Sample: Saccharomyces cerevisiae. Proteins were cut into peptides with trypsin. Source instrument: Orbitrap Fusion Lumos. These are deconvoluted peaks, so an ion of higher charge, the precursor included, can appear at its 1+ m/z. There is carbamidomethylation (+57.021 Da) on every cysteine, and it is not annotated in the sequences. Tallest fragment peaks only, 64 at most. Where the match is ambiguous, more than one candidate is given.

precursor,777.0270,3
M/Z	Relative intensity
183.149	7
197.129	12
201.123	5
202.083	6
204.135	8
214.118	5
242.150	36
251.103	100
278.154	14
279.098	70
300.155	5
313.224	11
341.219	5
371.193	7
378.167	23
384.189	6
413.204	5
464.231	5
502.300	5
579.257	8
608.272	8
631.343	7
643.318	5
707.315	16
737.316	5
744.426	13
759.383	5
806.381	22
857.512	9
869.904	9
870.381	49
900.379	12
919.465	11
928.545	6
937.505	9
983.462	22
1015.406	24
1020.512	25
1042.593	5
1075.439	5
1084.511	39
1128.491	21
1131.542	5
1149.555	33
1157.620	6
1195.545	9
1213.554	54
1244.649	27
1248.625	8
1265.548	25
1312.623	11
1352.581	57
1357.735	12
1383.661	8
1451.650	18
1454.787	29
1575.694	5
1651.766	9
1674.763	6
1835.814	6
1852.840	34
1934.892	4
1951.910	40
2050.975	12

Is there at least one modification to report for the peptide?
None.

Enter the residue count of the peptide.
20 residues.

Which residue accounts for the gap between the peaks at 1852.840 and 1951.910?
Spacing 99.070 -> valine (V), residue mass 99.068.

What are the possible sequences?
1. DYVVNSSLVSHIDYETNDMK (confidence 99%)

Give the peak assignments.
201.123 [int(SL)], 202.083 [int(NS)], 214.118 [int(VN)], 251.103 [a2], 278.154 [y2], 279.098 [b2], 378.167 [b3], 608.272 [y5], 737.316 [y6], 869.904 [y15^2], 900.379 [y7], 1015.406 [y8], 1128.491 [y9], 1265.548 [y10], 1352.581 [y11], 1451.650 [y12], 1651.766 [y14], 1835.814 [y16-NH3], 1852.840 [y16], 1934.892 [y17-NH3], 1951.910 [y17], 2050.975 [y18]

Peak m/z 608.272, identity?
Ion: y5. m/z: 608.272. Corresponds to the last 5 residues (TNDMK), charge 1+.

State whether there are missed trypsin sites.
Zero.

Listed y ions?
y2, y5, y6, y7, y8, y9, y10, y11, y12, y14, y15, y16, y17 and y18.